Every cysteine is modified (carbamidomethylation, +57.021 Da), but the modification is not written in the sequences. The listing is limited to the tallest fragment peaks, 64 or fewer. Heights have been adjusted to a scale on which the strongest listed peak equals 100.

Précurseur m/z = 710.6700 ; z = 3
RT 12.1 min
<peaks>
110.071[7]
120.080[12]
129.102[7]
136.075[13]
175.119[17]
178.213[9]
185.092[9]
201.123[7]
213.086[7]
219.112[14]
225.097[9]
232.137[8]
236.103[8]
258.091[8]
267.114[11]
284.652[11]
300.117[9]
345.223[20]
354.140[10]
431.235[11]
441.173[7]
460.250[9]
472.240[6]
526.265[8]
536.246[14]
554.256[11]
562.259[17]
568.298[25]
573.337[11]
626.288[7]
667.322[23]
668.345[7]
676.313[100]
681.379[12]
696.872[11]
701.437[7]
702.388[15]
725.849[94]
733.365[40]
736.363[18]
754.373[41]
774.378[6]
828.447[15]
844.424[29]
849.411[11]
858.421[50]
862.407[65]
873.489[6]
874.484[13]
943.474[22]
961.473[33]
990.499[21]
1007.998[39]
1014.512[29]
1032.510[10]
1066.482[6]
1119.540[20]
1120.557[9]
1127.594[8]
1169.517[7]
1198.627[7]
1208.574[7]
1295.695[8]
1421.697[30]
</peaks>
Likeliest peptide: SHESLLSPCSAVECLDLGR, probability 99%
PTMs: only the fixed ones
Formula: C87H144N26O32S2
Theoretical neutral mass: 2128.9881 Da
Precursor error: +0.0 ppm
Observed mass: 2128.988 Da
Explained peaks: 110.071 is Imm-H; 175.119 is y1; 225.097 is b2; 232.137 is y2; 345.223 is y3; 354.140 is b3; 441.173 is b4; 460.250 is y4; 472.240 is y8-H2O²⁺; 536.246 is b5-H2O; 554.256 is b5; 573.337 is y5; 733.365 is y6; 736.363 is b7-H2O; 754.373 is b7; 862.407 is y7; 943.474 is y8-H2O; 961.473 is y8; 1032.510 is y9; 1119.540 is y10; 1169.517 is b11

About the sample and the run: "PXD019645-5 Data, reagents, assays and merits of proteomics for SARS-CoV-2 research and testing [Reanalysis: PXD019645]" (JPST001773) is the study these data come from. Protein digestion was performed with trypsin. The spectra were recorded on Orbitrap Fusion Lumos.